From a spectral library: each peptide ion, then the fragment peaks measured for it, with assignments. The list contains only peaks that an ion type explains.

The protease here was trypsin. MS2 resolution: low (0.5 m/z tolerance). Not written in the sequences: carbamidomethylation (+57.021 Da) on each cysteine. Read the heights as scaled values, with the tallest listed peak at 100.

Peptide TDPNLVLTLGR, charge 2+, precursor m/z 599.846
232.3 3 y2
345.2 2 y3
446.4 12 y4
447.2 2 y4 13C
491.9 100 y9(2+)
541.4 16 b5
542.2 3 b5 13C
559.5 22 y5
560.4 7 y5 13C
590.9 2 precursor-H2O(2+)
640.4 15 b6
658.6 25 y6
659.5 10 y6 13C
753.5 10 b7
754.5 5 b7 13C
771.6 8 y7
772.6 3 y7 13C
854.5 3 b8
885.6 2 y8
886.6 1 y8 13C
967.6 3 b9
982.7 14 y9
983.6 11 y9 13C
How sure: 99%